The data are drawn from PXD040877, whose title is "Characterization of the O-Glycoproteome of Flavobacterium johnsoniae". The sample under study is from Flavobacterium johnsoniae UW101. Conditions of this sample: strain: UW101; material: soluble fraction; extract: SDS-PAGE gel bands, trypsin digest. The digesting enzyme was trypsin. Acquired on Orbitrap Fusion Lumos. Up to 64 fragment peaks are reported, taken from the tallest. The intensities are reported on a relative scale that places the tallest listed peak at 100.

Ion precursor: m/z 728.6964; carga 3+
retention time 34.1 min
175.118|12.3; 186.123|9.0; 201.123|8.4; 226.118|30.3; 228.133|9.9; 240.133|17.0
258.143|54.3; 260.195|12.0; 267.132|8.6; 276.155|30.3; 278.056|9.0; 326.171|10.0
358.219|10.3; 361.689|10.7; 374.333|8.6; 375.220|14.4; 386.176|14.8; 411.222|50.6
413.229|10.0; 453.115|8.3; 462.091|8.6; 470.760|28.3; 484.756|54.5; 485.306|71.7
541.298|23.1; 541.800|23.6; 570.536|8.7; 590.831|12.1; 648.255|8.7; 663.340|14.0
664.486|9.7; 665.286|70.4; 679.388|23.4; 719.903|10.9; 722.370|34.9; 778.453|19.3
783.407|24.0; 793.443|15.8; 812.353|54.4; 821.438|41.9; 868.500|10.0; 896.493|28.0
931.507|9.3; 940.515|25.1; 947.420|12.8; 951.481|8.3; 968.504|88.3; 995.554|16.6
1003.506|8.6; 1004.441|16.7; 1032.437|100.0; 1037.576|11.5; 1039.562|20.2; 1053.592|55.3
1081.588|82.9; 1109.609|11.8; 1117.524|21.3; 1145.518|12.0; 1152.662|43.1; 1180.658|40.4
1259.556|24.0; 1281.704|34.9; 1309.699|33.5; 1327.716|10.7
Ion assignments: 260.20 [y2 +LK]; 485.31 [y4 +PQ]; 679.39 [y6 +GH]; 778.45 [y7 +V]; 1039.56 [y9 +NF]; 665.29 [b5]; 812.35 [b6 +F]; 1032.44 [b8 +YG]; 1145.52 [b9 +I]; 1259.56 [b10 +N]; 648.26 [b5-NH3]; 1004.44 [a8]; 1117.52 [a9]
Top hit: RETYDFYGINFVGHPQLK
Conf.: almost certain, 99%
Modified residues: none
Monoisotopic mass: 2183.0800 Da
Precursor mass error: -5.8 ppm
Explained intensity: 28%
Organism: Flavobacterium johnsoniae
Neutral mass: 2183.067 Da
Termini: one end was not made by the enzyme
Order not shown by the fragments: R1-D5, Y7-G8, G13-H14, P15-Q16, L17-K18